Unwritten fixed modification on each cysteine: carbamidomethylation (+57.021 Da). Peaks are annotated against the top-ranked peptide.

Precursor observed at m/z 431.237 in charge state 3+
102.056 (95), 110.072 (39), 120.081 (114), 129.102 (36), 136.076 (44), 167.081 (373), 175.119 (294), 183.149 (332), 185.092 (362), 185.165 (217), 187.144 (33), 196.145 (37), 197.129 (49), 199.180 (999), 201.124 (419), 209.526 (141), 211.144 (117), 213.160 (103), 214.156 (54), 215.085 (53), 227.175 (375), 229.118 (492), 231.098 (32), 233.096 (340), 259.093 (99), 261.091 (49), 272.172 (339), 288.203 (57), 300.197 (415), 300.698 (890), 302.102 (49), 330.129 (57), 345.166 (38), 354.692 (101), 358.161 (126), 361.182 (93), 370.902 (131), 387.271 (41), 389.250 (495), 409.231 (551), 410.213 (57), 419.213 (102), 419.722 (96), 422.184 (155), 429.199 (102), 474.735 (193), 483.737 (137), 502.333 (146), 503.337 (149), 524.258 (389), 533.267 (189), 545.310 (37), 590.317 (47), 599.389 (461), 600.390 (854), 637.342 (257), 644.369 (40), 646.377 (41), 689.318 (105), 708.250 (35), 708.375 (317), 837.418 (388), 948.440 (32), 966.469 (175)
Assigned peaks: y1+ (175.119), y2+ (272.172), y3+ (409.231), y4+ (524.258), y5+ (637.342), y6+ (708.375), y6++ (354.692), y7+ (837.418), y7++ (419.213), y8+ (966.469), y8++ (483.737), y9++ (533.267), b2+ (227.175), y7-H2O++ (410.213), y8-H2O+ (948.440), y8-H2O++ (474.735), a2+ (199.180), EEA internal (330.129), VEE internal (358.161), VEEA internal (429.199), immonium E (102.056), immonium H (110.072)
Proposed peptide: LLVEEAIDHPR, confident
Modifications: none; Elemental formula: C57H94N16O18; Calculated mass: 1290.6932 Da; Backbone bonds with an ion: 9 of 10; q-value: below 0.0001; Species: Liquorilactobacillus hordei; Observed mass: 1290.689 Da

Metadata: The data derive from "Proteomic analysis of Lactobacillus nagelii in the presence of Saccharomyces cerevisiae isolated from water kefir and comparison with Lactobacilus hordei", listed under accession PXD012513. Recorded for this sample: organism: Liquorilactobacillus hordei; strain: TMW 1.1822; material: whole culture cells; treatment: none (single culture); time: 10 hour; medium: water kefir medium. Peptides were generated by digestion with trypsin. Instrument: Q Exactive HF, HCD.